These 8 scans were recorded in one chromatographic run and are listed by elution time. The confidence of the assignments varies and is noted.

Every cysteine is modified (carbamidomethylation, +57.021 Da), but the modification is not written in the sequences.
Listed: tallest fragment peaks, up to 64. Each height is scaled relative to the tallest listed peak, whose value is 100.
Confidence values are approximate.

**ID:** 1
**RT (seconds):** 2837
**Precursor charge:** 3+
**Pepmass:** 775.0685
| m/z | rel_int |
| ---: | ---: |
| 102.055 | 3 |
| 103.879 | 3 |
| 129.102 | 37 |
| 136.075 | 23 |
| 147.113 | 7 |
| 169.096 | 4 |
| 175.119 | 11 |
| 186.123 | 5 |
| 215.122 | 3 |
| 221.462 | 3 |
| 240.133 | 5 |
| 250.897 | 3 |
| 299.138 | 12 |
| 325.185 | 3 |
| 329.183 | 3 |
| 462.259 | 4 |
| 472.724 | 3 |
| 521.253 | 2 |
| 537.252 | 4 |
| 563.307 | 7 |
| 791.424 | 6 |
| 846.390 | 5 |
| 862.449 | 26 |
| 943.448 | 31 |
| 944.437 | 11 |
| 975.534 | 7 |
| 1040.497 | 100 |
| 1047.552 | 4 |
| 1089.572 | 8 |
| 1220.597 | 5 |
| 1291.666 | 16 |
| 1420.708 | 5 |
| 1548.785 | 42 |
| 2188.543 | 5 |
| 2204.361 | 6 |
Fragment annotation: y1 (147.113) | y9 (846.390) | y10 (943.448) | y11 (1040.497) | b2 (186.123) | b10 (944.437) | b10++ (472.724) | y1-H2O (129.102) | b2-NH3 (169.096) | int PAGV (325.185) | immonium E (102.055)
Likeliest peptide: GKPAGVETGM[Oxidation]LILPPGEGVNGGEK 0.90

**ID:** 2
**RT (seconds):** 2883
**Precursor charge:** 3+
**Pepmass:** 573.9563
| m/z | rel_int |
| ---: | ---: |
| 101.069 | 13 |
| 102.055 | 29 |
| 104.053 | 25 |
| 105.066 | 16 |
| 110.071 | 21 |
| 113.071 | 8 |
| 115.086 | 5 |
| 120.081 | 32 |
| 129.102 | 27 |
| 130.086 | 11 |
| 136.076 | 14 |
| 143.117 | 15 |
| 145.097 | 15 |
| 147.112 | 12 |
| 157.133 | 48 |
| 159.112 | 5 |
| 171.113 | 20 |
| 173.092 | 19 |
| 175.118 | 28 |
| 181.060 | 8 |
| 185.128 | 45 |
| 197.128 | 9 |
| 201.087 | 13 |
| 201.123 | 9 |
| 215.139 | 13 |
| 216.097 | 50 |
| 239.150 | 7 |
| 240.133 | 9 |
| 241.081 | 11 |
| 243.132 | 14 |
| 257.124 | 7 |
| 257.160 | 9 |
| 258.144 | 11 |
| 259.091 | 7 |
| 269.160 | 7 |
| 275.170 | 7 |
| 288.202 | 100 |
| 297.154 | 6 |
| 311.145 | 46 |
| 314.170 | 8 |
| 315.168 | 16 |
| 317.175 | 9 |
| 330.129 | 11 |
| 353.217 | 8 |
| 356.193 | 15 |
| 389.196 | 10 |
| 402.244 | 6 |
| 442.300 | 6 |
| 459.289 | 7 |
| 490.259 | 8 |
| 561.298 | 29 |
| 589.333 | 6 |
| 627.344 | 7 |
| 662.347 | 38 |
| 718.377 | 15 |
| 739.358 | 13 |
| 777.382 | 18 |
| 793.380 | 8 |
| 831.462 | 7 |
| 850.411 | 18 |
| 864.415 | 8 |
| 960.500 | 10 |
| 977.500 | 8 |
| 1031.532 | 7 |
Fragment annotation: y1 (175.118) | y2 (288.202) | y4 (490.259) | y5 (561.298) | y6 (662.347) | y7 (793.380) | y8 (850.411) | b2 (257.160) | b2-H2O (239.150) | b2-NH3 (240.133) | b2-H2O++ (120.081) | b3-NH3 (353.217) | b6-H2O (739.358) | a1 (101.069) | immonium E (102.055) | immonium M (104.053)
Likeliest peptide: QKLEEELGMTASDIR 0.99
Likely interfering peptide: VALSPYDLNR, 2+, precursor 574.31. Ions: b2 (171.113) | y3 (402.244) | y6 (777.382) | y7 (864.415) | y8 (977.500)

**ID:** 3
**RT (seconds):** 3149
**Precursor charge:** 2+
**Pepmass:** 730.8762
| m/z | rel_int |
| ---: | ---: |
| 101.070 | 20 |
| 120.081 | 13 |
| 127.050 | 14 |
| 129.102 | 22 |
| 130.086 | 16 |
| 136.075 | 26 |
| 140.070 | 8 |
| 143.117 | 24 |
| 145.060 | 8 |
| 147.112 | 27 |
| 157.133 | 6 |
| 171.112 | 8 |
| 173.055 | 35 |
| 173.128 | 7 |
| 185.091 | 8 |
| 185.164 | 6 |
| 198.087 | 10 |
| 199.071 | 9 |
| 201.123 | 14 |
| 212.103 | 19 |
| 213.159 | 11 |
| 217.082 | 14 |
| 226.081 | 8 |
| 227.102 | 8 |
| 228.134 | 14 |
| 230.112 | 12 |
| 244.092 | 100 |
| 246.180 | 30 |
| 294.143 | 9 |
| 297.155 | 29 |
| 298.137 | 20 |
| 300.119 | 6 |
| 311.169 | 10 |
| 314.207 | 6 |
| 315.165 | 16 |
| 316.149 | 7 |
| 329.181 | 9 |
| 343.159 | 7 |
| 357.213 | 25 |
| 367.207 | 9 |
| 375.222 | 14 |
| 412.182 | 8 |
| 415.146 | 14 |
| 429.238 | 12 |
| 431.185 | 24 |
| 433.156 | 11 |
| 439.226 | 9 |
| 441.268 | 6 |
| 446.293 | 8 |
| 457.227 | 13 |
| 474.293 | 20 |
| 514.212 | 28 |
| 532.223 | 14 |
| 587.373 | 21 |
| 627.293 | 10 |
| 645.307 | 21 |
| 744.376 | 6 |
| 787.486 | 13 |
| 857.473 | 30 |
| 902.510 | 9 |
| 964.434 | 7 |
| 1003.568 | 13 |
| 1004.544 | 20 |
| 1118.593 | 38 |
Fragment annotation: y1 (147.112) | y2 (246.180) | y3 (375.222) | y4 (474.293) | y5 (587.373) | y7 (787.486) | y8 (902.510) | y9 (1003.568) | y10 (1118.593) | b2 (173.055) | b3 (244.092) | b4 (343.159) | y1-H2O (129.102) | y1-NH3 (130.086) | y3-H2O (357.213) | b3-H2O (226.081) | a2 (145.060) | a4 (315.165) | int VDT-H2O (298.137) | int TVL (314.207) | int VDT (316.149) | int DTDT (433.156) | int VLVE (441.268)
Likeliest peptide: GDAVDTDTVLVEVK 0.99

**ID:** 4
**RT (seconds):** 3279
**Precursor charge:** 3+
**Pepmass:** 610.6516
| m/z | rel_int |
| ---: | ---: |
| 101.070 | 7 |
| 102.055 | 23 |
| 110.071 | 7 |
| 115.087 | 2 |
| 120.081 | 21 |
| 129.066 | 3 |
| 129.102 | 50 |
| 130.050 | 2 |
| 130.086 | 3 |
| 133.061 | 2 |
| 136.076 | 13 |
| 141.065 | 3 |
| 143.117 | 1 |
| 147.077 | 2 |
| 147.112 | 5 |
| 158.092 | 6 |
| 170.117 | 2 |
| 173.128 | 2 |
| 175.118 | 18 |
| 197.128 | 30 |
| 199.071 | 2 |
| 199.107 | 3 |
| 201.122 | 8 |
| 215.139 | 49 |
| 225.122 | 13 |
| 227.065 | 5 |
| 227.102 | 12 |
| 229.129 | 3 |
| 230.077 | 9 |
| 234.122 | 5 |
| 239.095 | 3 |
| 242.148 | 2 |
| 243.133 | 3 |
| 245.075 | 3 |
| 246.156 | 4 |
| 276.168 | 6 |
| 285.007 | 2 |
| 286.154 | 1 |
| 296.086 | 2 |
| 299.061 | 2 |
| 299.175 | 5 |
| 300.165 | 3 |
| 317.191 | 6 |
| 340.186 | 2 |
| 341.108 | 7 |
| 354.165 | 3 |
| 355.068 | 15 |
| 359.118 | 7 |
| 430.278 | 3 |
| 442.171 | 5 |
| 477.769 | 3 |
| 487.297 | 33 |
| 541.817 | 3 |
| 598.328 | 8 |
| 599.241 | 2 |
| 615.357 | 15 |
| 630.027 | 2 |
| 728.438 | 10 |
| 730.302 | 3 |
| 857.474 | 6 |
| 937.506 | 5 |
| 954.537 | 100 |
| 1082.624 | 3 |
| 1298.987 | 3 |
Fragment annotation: y1 (175.118) | y2 (246.156) | y3 (317.191) | y4 (430.278) | y5 (487.297) | y6 (615.357) | y7 (728.438) | y8 (857.474) | y9 (954.537) | y9++ (477.769) | y10 (1082.624) | y10++ (541.817) | b2 (243.133) | y1-NH3 (158.092) | y2-NH3 (229.129) | y3-NH3 (300.165) | y6-NH3 (598.328) | y9-NH3 (937.506) | b2-H2O (225.122) | b3-H2O (354.165) | b6-H2O (730.302) | a1 (102.055) | a2 (215.139) | int PE-CO (199.107) | int ED-H2O (227.065) | int PE (227.102) | int DN (230.077) | int IQ (242.148) | int ED (245.075) | int FK (276.168) | int PEI (340.186) | int EDN-H2O (341.108) | int EDN (359.118) | immonium Q (101.070) | immonium F (120.081)
Likeliest peptide: ELEDNFKPEIQGLAAR 0.99

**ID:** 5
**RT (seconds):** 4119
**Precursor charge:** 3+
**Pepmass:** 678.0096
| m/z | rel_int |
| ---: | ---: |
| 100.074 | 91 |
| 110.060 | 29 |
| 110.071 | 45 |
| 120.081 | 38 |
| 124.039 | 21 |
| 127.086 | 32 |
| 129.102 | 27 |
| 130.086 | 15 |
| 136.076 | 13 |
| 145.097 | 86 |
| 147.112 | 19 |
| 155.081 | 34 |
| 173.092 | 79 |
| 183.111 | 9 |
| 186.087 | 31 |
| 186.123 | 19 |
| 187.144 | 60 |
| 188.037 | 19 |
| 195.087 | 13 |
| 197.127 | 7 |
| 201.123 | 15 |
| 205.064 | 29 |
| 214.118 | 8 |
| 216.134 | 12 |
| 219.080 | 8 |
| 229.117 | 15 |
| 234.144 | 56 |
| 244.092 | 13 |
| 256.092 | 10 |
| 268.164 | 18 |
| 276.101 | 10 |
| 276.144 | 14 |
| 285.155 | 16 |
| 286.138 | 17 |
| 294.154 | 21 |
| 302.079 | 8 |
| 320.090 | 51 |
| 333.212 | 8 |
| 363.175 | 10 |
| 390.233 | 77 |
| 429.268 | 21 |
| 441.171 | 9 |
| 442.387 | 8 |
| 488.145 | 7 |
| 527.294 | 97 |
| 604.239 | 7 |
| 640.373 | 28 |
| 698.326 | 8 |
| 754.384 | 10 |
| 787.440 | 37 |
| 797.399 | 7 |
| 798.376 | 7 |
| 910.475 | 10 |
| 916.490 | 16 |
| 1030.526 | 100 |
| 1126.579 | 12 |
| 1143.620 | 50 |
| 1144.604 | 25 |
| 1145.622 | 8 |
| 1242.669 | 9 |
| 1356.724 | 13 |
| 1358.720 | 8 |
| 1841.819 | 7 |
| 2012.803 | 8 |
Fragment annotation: y1 (147.112) | y2 (234.144) | y3 (333.212) | y4 (390.233) | y5 (527.294) | y6 (640.373) | y7 (787.440) | y8 (916.490) | y9 (1030.526) | y10 (1143.620) | y11 (1242.669) | y12 (1356.724) | b2 (173.092) | y1-H2O (129.102) | y1-NH3 (130.086) | y2-H2O (216.134) | y10-NH3 (1126.579) | b2-H2O (155.081) | b3-H2O (268.164) | a2 (145.097) | int AN (186.087) | int NV-CO (186.123) | int HG (195.087) | int LD-CO (201.123) | int GM[Oxidation] (205.064) | int NV (214.118) | int M[Oxidation]A (219.080) | int LD (229.117) | int NE (244.092) | int GM[Oxidation]A (276.101) | int ANV (285.155) | int LDG (286.138) | int HGV (294.154) | int DGM[Oxidation] (320.090) | immonium H (110.071) | immonium F (120.081)
Likeliest peptide: ATLDGM[Oxidation]ANVLNEFLHGVSK 0.99

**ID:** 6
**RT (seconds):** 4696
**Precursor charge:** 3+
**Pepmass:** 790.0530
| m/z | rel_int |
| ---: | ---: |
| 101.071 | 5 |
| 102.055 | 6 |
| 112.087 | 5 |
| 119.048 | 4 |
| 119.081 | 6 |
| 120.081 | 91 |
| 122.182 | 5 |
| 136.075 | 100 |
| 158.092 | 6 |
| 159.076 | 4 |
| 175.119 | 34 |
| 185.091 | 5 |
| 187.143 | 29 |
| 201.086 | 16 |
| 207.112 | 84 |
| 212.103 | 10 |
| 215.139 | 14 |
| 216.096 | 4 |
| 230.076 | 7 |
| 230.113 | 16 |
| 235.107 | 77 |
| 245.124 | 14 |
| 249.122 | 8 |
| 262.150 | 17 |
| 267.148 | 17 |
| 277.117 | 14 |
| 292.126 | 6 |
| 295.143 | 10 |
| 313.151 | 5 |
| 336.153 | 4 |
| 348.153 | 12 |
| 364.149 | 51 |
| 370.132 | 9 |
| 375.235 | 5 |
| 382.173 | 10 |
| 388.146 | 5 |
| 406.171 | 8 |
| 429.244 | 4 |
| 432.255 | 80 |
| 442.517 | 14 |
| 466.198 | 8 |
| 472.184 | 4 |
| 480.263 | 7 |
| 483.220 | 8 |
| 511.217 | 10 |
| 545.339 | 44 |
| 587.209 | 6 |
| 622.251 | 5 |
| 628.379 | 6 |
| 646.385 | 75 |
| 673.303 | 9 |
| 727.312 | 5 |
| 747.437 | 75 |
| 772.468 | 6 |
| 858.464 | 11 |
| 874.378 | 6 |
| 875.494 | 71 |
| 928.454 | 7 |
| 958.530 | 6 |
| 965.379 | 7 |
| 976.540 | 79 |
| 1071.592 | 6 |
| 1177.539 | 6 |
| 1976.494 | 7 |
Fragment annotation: y1 (175.119) | y2 (262.150) | y3 (375.235) | y4 (432.255) | y5 (545.339) | y6 (646.385) | y7 (747.437) | y8 (875.494) | y9 (976.540) | b2 (235.107) | b3 (364.149) | b4 (511.217) | y1-NH3 (158.092) | y2-NH3 (245.124) | y6-H2O (628.379) | y8-NH3 (858.464) | y8-H2O++ (429.244) | y9-H2O (958.530) | y9-NH3++ (480.263) | b6-H2O (727.312) | b7-H2O (874.378) | a2 (207.112) | a3 (336.153) | a4 (483.220) | int GT (159.076) | int LT-CO (187.143) | int AE (201.086) | int TQ-H2O (212.103) | int LT (215.139) | int TN (216.096) | int ND (230.076) | int TQ (230.113) | int EF-CO (249.122) | int FF-CO (267.148) | int EF (277.117) | int SFG (292.126) | int FF (295.143) | int AEF (348.153) | int FFS (382.173) | int GTND (388.146) | immonium Q (101.071) | immonium E (102.055) | immonium R-NH3 (112.087) | immonium F (120.081) | immonium Y (136.075)
Likeliest peptide: YAEFFSFGTNDLTQTTLGLSR 0.99

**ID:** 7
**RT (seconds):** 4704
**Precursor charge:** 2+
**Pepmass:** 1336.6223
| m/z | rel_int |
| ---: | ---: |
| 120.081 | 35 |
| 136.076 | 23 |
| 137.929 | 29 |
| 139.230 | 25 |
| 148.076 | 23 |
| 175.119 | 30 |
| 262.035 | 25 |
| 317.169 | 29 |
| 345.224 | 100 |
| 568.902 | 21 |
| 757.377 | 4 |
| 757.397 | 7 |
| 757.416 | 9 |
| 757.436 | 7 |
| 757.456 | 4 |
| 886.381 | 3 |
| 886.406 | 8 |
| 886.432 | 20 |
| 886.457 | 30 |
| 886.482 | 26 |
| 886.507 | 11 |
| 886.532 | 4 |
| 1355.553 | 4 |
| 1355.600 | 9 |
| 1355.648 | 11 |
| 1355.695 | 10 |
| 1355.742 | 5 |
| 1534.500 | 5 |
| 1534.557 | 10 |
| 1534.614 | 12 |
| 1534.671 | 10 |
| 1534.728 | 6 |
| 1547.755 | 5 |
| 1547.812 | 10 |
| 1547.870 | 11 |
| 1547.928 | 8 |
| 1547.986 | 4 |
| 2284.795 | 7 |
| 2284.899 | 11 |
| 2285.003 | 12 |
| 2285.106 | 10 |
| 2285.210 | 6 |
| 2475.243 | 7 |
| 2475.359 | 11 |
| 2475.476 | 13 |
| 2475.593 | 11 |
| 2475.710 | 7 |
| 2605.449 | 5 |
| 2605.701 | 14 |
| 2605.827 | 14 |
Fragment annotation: y1 (175.119) | y3 (345.224) | y7 (757.416) | y8 (886.457) | y14 (1534.614) | immonium F (120.081) | immonium Y (136.076)
Likeliest peptide: GSITGFYTVLVDGDDMDEPISDAVR 0.60

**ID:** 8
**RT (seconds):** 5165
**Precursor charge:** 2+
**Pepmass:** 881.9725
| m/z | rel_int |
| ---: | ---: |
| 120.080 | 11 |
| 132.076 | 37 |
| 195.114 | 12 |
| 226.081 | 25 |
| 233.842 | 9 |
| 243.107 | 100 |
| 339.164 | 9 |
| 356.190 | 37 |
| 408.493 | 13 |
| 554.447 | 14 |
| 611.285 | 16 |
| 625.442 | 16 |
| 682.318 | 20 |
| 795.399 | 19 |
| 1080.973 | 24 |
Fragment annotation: y5 (611.285) | y6 (682.318) | y7 (795.399) | b2 (243.107) | b3 (356.190) | b2-NH3 (226.081) | b3-NH3 (339.164) | immonium F (120.080)
Likeliest peptide: NQLLADISILAFEGMK 0.90

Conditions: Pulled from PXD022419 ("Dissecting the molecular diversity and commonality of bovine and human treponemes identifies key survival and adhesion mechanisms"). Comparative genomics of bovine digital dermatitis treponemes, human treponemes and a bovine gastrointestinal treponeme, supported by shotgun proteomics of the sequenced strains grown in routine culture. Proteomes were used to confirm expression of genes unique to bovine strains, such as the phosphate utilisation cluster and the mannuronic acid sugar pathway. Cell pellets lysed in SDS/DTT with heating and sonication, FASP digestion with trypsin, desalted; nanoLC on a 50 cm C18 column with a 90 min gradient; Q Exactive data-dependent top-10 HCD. Conditions of this sample: material: cell pellet. Protein cleavage by trypsin. Spectra were acquired on Q Exactive.